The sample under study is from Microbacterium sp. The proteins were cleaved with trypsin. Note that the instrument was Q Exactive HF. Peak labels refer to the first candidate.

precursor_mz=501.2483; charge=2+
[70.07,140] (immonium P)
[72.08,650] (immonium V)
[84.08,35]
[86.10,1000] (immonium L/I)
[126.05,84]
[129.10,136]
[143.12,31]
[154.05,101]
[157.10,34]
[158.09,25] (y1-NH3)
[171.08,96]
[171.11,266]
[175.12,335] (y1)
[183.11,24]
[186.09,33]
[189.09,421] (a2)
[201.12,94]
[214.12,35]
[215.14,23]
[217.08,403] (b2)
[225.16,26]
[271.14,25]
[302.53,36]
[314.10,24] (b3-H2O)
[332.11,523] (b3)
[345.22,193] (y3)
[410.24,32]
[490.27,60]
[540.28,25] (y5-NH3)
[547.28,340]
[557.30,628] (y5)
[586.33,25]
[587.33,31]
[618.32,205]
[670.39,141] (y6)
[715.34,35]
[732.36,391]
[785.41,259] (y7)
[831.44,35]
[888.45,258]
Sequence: SEDLPDAVR
Reliability: 0.99
Other candidates: none close
Modified residues: none | Elemental formula: C41H68N12O17 | Calculated monoisotopic mass: 1000.4825 Da | Precursor error: -0.5 ppm | Explained intensity: 66% | Bond coverage: 5 of 8 | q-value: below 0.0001 | Source protein: Pyruvate dehydrogenase [ubiquinone] (poxB, A0A4Y4B5I4) | Protein positions: 504-512
Probably mixed in: IGVNAGSLDR, charge 2, m/z 501.27; its peaks: b2 171.11, y5 547.28, y6 618.32, y7 732.36, y8 831.44, y9 888.45